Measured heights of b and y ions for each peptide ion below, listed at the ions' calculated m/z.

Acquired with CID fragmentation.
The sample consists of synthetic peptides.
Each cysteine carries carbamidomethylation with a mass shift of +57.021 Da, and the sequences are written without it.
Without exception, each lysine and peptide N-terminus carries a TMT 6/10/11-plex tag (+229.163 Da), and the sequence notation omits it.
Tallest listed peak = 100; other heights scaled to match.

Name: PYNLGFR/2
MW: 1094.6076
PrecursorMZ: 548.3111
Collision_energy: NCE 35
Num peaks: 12
175.119 21 y1
322.187 3 y2
327.223 1 b1
379.209 11 y3
490.286 14 b2
492.293 13 y4
604.329 55 b3
606.336 15 y5
717.413 51 b4
769.399 16 y6
774.435 100 b5
921.503 69 b6

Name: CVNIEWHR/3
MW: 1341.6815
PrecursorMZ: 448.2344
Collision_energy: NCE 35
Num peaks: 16
175.119 55 y1
249.632 18 y3++
312.178 21 y2
370.696 25 y5++
390.201 26 b1
427.717 59 y6++
477.251 11 y7++
489.269 43 b2
498.257 100 y3
584.792 96 b7++
603.312 78 b3
627.300 64 y4
716.396 32 b4
740.384 27 y5
845.439 17 b5
1031.518 1 b6

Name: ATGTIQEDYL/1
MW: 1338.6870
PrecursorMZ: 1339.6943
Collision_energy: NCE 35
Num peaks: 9
402.255 2 b2
459.276 2 b3
560.324 12 b4
673.408 15 b5
801.467 17 b6
930.509 21 b7
1039.494 2 y9
1045.536 100 b8
1208.600 35 b9

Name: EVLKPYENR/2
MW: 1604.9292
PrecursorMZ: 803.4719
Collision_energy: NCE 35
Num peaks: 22
289.162 31 y2
359.213 42 b1
418.204 2 y3
458.281 23 b2
464.815 11 b4++
513.342 13 b5++
518.293 10 y6++
571.365 30 b3
574.835 7 y7++
581.268 8 y4
594.873 7 b6++
624.369 54 y8++
659.395 24 b7++
678.321 100 y5
716.416 38 b8++
928.623 80 b4
1035.578 33 y6
1148.662 26 y7
1188.739 9 b6
1247.731 35 y8
1317.782 61 b7
1431.825 30 b8

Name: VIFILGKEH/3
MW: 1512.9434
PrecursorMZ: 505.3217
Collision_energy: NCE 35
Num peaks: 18
156.077 7 y1
285.119 3 y2
321.692 3 y3++
329.239 3 b1
350.203 20 y4++
406.745 15 y5++
442.323 4 b2
463.287 2 y6++
589.391 16 b3
593.363 1 y8++
615.423 29 b7++
642.377 2 y3
679.944 100 b8++
699.399 16 y4
702.475 25 b4
812.483 4 y5
815.559 7 b5
872.581 1 b6